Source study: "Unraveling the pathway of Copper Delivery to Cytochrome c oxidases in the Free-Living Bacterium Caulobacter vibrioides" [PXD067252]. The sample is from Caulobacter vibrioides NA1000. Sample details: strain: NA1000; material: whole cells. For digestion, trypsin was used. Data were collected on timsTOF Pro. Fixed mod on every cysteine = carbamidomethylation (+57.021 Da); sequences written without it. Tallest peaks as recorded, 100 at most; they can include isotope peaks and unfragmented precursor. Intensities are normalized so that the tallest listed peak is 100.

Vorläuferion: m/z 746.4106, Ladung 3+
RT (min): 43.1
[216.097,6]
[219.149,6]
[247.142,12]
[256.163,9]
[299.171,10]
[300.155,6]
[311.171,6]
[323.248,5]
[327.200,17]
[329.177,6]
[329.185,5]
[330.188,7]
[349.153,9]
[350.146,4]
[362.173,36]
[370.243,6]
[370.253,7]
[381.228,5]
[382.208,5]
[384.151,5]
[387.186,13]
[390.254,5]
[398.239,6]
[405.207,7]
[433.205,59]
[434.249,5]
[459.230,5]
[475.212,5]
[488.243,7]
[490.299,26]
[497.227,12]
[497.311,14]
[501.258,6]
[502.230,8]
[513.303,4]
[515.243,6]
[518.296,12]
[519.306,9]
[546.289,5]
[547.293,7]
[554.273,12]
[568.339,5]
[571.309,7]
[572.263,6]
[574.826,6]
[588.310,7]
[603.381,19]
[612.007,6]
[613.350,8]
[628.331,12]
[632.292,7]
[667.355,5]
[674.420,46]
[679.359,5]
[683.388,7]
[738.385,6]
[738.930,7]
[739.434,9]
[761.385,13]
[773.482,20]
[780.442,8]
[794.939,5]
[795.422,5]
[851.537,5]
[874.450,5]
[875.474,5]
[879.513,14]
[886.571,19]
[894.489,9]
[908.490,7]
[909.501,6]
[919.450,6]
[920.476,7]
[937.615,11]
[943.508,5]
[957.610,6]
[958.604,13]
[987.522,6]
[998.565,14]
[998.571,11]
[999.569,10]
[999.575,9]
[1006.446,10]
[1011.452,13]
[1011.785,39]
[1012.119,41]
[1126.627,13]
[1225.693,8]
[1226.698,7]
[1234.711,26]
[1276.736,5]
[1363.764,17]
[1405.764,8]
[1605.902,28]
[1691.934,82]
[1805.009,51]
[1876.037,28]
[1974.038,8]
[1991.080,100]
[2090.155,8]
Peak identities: y4 at 490.299, y5 at 603.381, y6 at 674.420, y7 at 773.482, y8 at 886.571, y9 at 957.610, y12 at 1234.711, y13 at 1363.764, y14^2 at 738.930, y16 at 1691.934, y17 at 1805.009, y18 at 1876.037, y19 at 1991.080, y20 at 2090.155, b2 at 247.142, b3 at 362.173, b4 at 433.205, b5 at 546.289, b7 at 761.385, b8 at 874.450, y17-NH3^2 at 894.489, y19-NH3 at 1974.038, y19-NH3^2 at 987.522, a2 at 219.149, a5 at 518.296, internal SQ at 216.097, internal DAI at 300.155, internal GGYA at 349.153, internal DAIS at 387.186, y14^2 isotope at 739.434
Peptide call: FVDAISQIEGGYALVAITNKK
Est. probability: 0.99
PTMs: none
Chemical formula: C102H165N25O31
Precursor error: -0.2 ppm
Intensity explained: 52%
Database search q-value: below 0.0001
Neutral mass: 2236.210 Da